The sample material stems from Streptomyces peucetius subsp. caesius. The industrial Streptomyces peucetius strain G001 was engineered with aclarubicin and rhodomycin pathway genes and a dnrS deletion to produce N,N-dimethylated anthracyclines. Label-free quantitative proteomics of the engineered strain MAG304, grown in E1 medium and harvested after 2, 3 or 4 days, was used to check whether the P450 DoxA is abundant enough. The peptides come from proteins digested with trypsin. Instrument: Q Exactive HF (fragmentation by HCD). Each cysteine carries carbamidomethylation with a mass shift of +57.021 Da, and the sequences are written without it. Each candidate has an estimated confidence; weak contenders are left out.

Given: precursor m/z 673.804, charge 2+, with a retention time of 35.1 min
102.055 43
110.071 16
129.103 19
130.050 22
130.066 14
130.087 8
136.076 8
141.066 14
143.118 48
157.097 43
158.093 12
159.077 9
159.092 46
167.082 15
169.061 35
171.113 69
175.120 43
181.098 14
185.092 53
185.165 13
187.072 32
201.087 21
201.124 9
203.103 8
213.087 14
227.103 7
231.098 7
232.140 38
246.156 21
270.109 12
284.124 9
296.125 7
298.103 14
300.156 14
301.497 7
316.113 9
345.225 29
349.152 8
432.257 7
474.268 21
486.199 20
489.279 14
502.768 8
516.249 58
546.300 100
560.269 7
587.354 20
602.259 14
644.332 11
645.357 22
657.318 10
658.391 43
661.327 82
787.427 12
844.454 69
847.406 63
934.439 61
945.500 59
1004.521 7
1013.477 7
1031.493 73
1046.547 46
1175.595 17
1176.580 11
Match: EGEPSWDGGSLGR (prob. 99%)
Modifications: none; Elemental formula: C56H83N17O22; Matched intensity: 56%; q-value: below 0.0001; Measured neutral mass: 1345.593 Da; Residues whose order the peaks leave open: E1-G2
Peak assignments: 102.055: a1; 157.097: internal PS-CO; 158.093: y1-NH3; 159.077: a2; 159.092: W immonium; 167.082: internal PS-H2O; 169.061: b2-H2O; 175.120: y1; 185.092: internal PS; 187.072: b2; 201.124: internal SL; 227.103: internal EP; 232.140: y2; 284.124: internal GEP; 298.103: b3-H2O; 316.113: b3; 345.225: y3; 432.257: y4; 486.199: internal PSWD; 489.279: y5; 516.249: y10(2+); 546.300: y6; 661.327: y7; 847.406: y8; 934.439: y9; 1013.477: y10-H2O; 1031.493: y10
Another precursor seems to contribute: VAETTGEALEIGR [z=2] - 171.113: b2; 300.156: b3; 474.268: y4; 587.354: y5; 658.391: y6; 787.427: y7; 844.454: y8; 945.500: y9; 1046.547: y10; 1175.595: y11